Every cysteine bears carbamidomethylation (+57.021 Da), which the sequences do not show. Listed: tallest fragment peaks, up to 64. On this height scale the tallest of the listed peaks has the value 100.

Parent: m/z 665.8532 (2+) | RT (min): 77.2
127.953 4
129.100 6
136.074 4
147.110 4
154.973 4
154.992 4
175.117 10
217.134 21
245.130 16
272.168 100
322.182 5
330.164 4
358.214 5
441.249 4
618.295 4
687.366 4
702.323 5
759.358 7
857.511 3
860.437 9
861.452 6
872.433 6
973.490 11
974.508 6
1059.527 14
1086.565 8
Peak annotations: {"175.12": "y1", "272.17": "y2", "759.36": "y6", "872.43": "y7", "973.49": "y8", "1086.57": "y9", "245.13": "b2", "358.21": "b3", "687.37": "b6", "1059.53": "b9", "441.25": "b4-H2O", "217.13": "a2", "330.16": "internal TLD"}
Rank 1: MLLTLDEKDPR [confident, 99%]
Calculated mass: 1329.6962 Da; Precursor error: -3.3 ppm; Bond coverage: 7 of 10; Residues whose order the peaks leave open: M1-L2, E7-D9

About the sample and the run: Digestion was done with trypsin. Fragmentation by HCD; spectra measured on Orbitrap Exploris 480.